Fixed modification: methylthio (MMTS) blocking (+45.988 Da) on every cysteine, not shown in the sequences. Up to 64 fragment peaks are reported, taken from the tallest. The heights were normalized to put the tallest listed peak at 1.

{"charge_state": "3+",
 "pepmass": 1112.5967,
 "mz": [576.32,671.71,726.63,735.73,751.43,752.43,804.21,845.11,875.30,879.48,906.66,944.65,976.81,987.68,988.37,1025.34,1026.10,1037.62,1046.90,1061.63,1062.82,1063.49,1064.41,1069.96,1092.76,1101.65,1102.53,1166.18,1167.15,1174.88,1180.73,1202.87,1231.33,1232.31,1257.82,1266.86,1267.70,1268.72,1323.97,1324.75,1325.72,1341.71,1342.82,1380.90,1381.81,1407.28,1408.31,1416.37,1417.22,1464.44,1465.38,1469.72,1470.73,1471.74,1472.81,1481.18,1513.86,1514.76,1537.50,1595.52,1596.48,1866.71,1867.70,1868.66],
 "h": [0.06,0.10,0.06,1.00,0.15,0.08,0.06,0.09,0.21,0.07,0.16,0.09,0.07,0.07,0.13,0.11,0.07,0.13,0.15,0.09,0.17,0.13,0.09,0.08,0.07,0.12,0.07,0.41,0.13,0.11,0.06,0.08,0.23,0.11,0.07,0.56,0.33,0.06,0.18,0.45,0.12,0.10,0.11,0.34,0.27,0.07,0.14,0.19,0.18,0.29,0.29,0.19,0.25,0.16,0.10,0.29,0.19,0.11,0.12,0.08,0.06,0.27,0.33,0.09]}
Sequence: CLIEALDAIQPPSRPTDKPLRLPLQDVYK - near certain
PTMs: only the fixed ones; Elemental formula: C149H247N39O43S2; Theoretical neutral mass: 3334.7781 Da; Error: -3.0 ppm; Intensity explained: 55%; Bond coverage: 16 of 28; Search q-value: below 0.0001
Assignments:
1341.71,y11
1469.72,y12
1174.88,y20^2+
1231.33,y21^2+
1266.86,y22^2+
1323.97,y23^2+
1380.90,y24^2+
1416.37,y25^2+
944.65,y25^3+
1481.18,y26^2+
987.68,y26^3+
1537.50,y27^2+
1025.34,y27^3+
1062.82,y28^3+
576.32,b5
804.21,b7
875.30,b8
988.37,b9
1866.71,b17
1046.90,b19^2+
1342.82,b24^2+
1464.44,b26^2+
1513.86,b27^2+
1595.52,b28^2+
1101.65,y19-H2O^2+
1257.82,y22-H2O^2+
1037.62,b19-H2O^2+
735.73,b20^3+ or y12^2+
1867.70,b17 isotope

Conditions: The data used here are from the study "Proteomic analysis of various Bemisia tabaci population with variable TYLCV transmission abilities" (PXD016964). Material from Bemisia tabaci was analysed. Sample conditions: material: whole adult insects; medium: cotton seedlings. enzyme=trypsin. MS/MS acquired on LTQ Orbitrap Velos. Low-resolution MS/MS; allow 0.5 m/z on fragment masses.